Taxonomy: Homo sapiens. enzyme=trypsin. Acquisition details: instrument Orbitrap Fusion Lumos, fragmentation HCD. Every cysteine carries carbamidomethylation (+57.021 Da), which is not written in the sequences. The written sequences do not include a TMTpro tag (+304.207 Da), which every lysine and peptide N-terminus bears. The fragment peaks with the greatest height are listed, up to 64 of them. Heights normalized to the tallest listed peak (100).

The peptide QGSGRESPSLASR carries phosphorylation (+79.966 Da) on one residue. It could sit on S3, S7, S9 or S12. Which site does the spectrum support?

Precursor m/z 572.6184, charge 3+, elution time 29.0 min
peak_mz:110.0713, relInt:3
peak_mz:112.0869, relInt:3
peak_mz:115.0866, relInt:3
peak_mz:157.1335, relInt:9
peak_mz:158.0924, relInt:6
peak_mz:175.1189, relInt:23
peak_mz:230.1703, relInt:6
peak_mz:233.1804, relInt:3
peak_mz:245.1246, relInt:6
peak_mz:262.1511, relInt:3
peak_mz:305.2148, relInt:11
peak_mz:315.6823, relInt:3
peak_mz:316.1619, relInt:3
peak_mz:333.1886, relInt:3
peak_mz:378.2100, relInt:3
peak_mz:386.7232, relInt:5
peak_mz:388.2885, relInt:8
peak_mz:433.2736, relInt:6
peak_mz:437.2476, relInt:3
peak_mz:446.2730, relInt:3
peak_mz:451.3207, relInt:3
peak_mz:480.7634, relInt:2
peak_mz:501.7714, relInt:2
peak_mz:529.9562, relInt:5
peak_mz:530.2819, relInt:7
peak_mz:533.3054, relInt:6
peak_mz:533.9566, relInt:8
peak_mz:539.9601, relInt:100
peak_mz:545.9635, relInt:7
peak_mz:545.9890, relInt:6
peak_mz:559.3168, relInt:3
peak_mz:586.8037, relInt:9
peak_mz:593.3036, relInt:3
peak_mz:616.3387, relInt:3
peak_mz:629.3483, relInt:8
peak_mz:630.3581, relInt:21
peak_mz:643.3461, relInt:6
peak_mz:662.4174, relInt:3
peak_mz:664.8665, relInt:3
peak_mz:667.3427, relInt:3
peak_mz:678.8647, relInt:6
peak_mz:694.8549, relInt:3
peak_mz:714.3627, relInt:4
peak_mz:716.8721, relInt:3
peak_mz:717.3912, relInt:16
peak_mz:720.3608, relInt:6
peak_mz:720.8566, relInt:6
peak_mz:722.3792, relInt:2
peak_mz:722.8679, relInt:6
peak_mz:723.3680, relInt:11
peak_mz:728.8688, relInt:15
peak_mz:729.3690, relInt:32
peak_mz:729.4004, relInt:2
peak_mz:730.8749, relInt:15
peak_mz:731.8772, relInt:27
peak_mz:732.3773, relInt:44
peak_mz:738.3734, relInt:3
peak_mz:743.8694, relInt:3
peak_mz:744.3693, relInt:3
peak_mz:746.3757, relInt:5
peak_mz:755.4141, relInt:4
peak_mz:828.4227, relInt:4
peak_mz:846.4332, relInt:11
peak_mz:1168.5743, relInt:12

The position is S3, as in QGS(ph)GRESPSLASR. Checked against y10^2+ at 530.2819, y7 at 717.3912 and y8 at 846.4332: S3 fits, no fit for S7. What is seen for y6 at 630.3581, y7 at 717.3912 and y8 at 846.4332 fits S3 and does not fit S9. Modification at S3 explains y6 at 630.3581, y7 at 717.3912 and y8 at 846.4332; modification at S12 does not.

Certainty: confident, 99%
What each peak is: y1 175.1189, y2 262.1511, y3 333.1886, y4 446.2730, y5 533.3054, y6 630.3581, y6^2+ 315.6823, y7 717.3912, y8 846.4332, y9^2+ 501.7714, y10^2+ 530.2819, b1 433.2736, y1-17 158.0924, y2-17 245.1246, y3-17 316.1619, y8-18 828.4227, y12-98^2+ 593.3036, b3-98 559.3168, b4-98 616.3387, b5-98^2+ 386.7232, b9-98^2+ 586.8037, b10-98^2+ 643.3461, b11-98^2+ 678.8647, b12-98^2+ 722.3792, p-98^3+ 539.9601, immonium R-17 112.0869, cleaved tag 305.2148